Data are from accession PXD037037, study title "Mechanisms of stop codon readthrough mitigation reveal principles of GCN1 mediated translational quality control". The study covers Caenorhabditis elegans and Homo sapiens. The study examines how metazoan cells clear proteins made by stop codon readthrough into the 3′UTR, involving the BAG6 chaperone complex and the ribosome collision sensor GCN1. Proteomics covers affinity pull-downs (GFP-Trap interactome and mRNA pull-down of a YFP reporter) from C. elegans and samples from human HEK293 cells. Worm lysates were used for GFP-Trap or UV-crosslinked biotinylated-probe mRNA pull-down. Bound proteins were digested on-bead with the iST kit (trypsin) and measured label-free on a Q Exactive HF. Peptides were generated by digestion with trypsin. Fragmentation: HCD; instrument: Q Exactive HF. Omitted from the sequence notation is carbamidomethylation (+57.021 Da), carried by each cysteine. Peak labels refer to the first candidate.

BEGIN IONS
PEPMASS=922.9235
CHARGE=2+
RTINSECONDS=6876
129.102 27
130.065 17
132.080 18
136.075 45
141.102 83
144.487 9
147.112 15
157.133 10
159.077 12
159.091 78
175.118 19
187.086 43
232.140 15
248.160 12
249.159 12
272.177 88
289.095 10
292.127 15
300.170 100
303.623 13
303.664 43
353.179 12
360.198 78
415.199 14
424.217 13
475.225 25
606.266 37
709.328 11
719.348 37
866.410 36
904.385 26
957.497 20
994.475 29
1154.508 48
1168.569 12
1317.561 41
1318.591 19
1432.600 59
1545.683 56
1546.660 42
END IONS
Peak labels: y(1) (175.118); y(2) (232.140); y(3) (360.198); y(4) (475.225); y(5) (606.266); y(6) (719.348); y(7) (866.410); y(8) (994.475); y(9) (1154.508); y(10) (1317.561); y(11) (1432.600); y(12) (1545.683); b(2) (300.170); a(2) (272.177); CQ internal (289.095); WLD internal (415.199); imm. Y (136.075); imm. W (159.091)
Top hit: LWLDYCQFLMDQGR 0.99
Mods: only the fixed ones
Matched intensity: 63%
Bonds covered: 12 of 13
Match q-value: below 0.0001
Source protein: Pre-mRNA-splicing factor SYF1 (XAB2, Q9HCS7)
Residues: 112-125
Taxon: Homo sapiens
Neutral mass: 1843.832 Da
Order not fixed by the main ion series: L1-W2